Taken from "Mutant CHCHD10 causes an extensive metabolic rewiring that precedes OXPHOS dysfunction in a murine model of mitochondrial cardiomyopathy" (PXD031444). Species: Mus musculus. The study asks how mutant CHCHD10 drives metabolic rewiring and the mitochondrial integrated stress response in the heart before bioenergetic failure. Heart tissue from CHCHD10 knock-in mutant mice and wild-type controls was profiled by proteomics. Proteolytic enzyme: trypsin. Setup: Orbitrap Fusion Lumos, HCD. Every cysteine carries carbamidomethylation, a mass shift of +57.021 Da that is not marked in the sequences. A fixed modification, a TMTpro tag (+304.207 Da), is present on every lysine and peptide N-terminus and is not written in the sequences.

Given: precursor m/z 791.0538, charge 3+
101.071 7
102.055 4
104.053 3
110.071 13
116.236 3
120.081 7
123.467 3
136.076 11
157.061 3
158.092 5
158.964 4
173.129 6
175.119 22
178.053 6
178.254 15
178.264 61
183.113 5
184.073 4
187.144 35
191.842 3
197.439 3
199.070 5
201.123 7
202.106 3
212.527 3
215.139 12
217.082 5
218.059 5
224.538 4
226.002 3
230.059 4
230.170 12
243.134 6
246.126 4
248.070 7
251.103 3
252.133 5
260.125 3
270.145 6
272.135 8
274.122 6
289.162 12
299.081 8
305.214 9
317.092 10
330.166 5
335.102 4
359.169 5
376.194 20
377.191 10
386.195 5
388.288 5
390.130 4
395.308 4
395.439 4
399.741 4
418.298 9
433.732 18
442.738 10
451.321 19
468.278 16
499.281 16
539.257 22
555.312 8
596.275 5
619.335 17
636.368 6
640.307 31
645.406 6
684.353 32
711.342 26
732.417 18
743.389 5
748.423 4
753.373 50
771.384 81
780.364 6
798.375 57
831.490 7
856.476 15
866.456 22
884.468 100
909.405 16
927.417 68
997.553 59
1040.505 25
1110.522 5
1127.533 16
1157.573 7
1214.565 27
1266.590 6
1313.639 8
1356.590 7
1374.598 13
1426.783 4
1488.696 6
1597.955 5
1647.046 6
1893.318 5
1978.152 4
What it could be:
1. YSESLLCSSLESATYSNR [99%]
Modifications: only the fixed ones | Formula: C94[13C]7H160N24[15N]2O37S | Precursor error: +2.6 ppm | Explained intensity: 67% | Bonds covered: 17 of 17 | From protein: Mitochondrial import receptor subunit TOM34 (Tomm34, Q9CYG7)
Fragment matches: 102.055 [imm(E)] | 136.076 [imm(Y)] | 158.092 [y1-NH3] | 173.129 [internal-SL-CO] | 175.119 [y1] | 183.113 [internal-SL-H2O] | 199.070 [internal-SE-H2O] | 201.123 [internal-SL] | 215.139 [internal-LE-CO] | 217.082 [internal-SE] | 230.059 [internal-CS-H2O] | 243.134 [internal-LE] | 246.126 [internal-LC-CO] | 248.070 [internal-CS] | 251.103 [internal-YS] | 260.125 [internal-SAT] | 272.135 [y2-NH3] | 274.122 [internal-LC] | 289.162 [y2] | 305.214 [intact tag] | 317.092 [internal-CSS-H2O] | 330.166 [internal-ESL] | 335.102 [internal-CSS] | 359.169 [y3-NH3] | 376.194 [y3] | 468.278 [b1] | 539.257 [y4] | 555.312 [b2] | 640.307 [y5] | 684.353 [b3] | 711.342 [y6] | 743.389 [a4] | 753.373 [b4-H2O] | 771.384 [b4] | 780.364 [y7-H2O] | 798.375 [y7] | 856.476 [a5] | 866.456 [b5-H2O] | 884.468 [b5] | 909.405 [y8-H2O] | 927.417 [y8] | 997.553 [b6] | 1040.505 [y9] | 1127.533 [y10] | 1214.565 [y11] | 1313.639 [b9-H2O] | 1356.590 [y12-H2O] | 1374.598 [y12]